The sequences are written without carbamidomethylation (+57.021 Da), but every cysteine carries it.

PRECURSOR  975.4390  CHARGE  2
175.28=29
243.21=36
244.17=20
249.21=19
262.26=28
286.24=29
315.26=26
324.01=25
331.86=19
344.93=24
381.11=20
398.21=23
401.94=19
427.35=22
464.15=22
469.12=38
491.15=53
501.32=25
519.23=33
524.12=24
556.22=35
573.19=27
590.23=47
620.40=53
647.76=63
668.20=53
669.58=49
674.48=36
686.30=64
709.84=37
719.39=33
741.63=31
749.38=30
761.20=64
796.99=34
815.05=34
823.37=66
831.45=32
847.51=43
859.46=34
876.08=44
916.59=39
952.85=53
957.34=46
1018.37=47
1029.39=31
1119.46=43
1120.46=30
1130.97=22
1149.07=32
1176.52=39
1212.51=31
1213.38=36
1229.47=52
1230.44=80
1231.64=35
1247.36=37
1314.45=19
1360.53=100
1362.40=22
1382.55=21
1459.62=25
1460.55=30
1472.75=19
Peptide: TFNQVIQTGPDEEGGDDK, probability 0.99
Modifications: none | Molecular formula: C81H124N22O34 | Matched intensity: 25% | Backbone bonds with an ion: 7 of 17 | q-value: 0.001 | Organism: Danio rerio | Precursor neutral mass: 1948.863 Da | Specificity: one end was not made by the enzyme
Fragment ions: 249.21 b2, 262.26 y2, 491.15 y5 or b4, 573.19 b5-NH3, 590.23 b5, 686.30 b6-NH3, 749.38 y7, 831.45 b7, 1018.37 y10, 1119.46 y11, 1120.46 y11 13C, 1247.36 y12, 1360.53 y13, 1459.62 y14 or b13

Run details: The specimen is from Danio rerio. Digest: trypsin. Peptides were fragmented with HCD and the spectra were recorded on LTQ Orbitrap. MS2 resolution: low (0.5 m/z tolerance).